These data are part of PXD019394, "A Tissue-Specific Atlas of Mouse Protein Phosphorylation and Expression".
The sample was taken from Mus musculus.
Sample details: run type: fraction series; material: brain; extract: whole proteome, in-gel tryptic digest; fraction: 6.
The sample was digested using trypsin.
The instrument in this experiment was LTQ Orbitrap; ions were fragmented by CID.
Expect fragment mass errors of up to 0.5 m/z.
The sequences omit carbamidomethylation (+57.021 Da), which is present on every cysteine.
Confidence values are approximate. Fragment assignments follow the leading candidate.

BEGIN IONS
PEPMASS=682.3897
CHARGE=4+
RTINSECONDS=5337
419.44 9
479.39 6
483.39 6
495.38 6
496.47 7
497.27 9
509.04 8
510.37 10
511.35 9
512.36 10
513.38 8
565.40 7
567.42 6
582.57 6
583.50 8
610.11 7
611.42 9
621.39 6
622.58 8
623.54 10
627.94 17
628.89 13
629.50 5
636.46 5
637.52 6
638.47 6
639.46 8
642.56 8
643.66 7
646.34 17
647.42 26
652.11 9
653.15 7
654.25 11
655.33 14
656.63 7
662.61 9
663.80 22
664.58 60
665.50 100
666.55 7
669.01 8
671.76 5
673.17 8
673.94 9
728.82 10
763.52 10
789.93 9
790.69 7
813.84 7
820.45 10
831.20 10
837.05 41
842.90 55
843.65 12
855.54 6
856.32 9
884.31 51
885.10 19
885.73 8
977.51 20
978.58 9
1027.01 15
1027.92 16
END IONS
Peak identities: 639.46 is y5 | 820.45 is y14++ | 856.32 is y15++ +A | 884.31 is y16++ +G | 977.51 is y18++ +SV | 1027.01 is y19++ +V | 842.90 is y24+++ | 636.46 is b14++ | 621.39 is y5-H2O
Putative peptide: SLSATTLVSVGALAAVLAYWLTHR(cit)PK
How sure: weak
Alternative assignments: SLSATTLVSVGALAAVLAYWLTHRPK as its M+1 isotope (weak)
Either deamidation, or the instrument picked a heavier isotope.